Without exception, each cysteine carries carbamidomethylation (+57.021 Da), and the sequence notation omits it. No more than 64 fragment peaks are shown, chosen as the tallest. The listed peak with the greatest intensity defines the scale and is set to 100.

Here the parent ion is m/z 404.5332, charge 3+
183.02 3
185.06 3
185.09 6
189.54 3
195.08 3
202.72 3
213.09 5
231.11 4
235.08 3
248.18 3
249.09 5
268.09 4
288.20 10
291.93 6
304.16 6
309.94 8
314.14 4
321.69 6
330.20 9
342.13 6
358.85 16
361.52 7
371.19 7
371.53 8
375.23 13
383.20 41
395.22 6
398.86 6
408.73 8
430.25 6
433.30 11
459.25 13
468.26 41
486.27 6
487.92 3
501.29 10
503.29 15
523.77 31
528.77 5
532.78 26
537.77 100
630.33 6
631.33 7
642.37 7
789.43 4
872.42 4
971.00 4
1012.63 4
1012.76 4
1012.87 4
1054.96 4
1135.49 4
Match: M(ox)EEFRQSLR
Probability correct: 0.99
Molecular formula: C50H82N16O17S
Monoisotopic mass: 1210.5765 Da
Precursor error: +1.1 ppm
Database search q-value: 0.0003
From protein: NADH-ubiquinone oxidoreductase 49 kDa subunit-like protein (CTHT_0057080, G0SCG0)
Residues: 377-385
Neutral mass: 1210.578 Da
Stretches of unproven order: E3-F4, L8-R9
Peak identities:
183.02 3 ?
185.06 3 ?
185.09 6 ?
189.54 3 ?
195.08 3 ?
202.72 3 ?
213.09 5 b2-64
231.11 4 ?
235.08 3 ?
248.18 3 ?
249.09 5 a2
268.09 4 ?
288.20 10 y2
291.93 6 ?
304.16 6 ?
309.94 8 ?
314.14 4 ?
321.69 6 y5-17^2+
330.20 9 y5^2+
342.13 6 b3-64
358.85 16 ?
361.52 7 ?
371.19 7 ?
371.53 8 ?
375.23 13 y3
383.20 41 prec-64^3+
395.22 6 y6-17^2+
398.86 6 prec-17^3+
408.73 8 ?
430.25 6 ?
433.30 11 ?
459.25 13 y7-18^2+
468.26 41 y7^2+
486.27 6 y4-17
487.92 3 ?
501.29 10 ?
503.29 15 y4
523.77 31 y8-18^2+
528.77 5 ?
532.78 26 y8^2+
537.77 100 ?
630.33 6 ?
631.33 7 ?
642.37 7 y5-17
789.43 4 y6-17
872.42 4 ?
971.00 4 ?
1012.63 4 ?
1012.76 4 ?
1012.87 4 ?
1054.96 4 ?
1135.49 4 ?

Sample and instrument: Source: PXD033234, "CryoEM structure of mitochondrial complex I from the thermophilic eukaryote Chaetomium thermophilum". Sample: Thermochaetoides thermophila. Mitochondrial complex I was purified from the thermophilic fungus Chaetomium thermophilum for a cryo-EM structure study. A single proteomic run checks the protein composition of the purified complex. Purified complex I reduced with TCEP, alkylated with IAA, digested on S-Trap, C18 desalted; nanoLC on 50 cm C18 column, 45 min gradient, Orbitrap Fusion Lumos data-dependent HCD. Sample details: material: purified mitochondrial complex I. Digested with trypsin. These are HCD spectra acquired on Orbitrap Fusion Lumos.